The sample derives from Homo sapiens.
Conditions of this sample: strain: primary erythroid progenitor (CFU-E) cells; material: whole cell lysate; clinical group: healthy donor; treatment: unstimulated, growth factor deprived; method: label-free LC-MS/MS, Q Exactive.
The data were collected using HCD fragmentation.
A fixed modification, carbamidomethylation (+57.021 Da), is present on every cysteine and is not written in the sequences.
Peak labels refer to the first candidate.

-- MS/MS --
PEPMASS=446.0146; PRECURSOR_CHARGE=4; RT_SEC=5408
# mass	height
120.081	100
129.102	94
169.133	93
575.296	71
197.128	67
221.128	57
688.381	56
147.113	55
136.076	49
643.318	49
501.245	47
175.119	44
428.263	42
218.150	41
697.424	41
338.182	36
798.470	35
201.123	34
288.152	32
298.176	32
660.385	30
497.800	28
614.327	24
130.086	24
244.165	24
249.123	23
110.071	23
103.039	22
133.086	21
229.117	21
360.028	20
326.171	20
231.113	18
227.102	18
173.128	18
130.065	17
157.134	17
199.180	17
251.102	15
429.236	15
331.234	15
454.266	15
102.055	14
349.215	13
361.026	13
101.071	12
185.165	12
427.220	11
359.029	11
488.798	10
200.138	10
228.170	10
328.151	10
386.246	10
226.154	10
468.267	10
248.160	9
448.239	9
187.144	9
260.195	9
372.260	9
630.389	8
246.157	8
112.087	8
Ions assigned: 102.06 [Imm-E]; 112.09 [Imm-R-NH3]; 129.10 [y1-H2O]; 130.09 [y1-NH3]; 147.11 [y1]; 226.15 [y2-H2O]; 244.17 [y2]; 288.15 [b5^2+]; 298.18 [internal PVT]; 326.17 [internal PEV]; 328.15 [internal TPE]; 349.22 [y6^2+]; 372.26 [y3]; 427.22 [internal VTPE]; 428.26 [b4]; 454.27 [internal PEVK]; 488.80 [y9-H2O^2+]; 497.80 [y9^2+]; 575.30 [b5]; 660.39 [a6]; 688.38 [b6]; 697.42 [y6]; 798.47 [y7]
Best hit: RLSAM(+15.99)LVPVTPEVKPK - firm, 99%
Mods: oxidation on M5
Calculated mass: 1780.0281 Da
Mass error: +0.7 ppm
Backbone bonds with an ion: 9 of 15
Species: Homo sapiens
Measured neutral mass: 1780.029 Da
Residues whose order the peaks leave open: R1-A4, P8-V9, P11-V13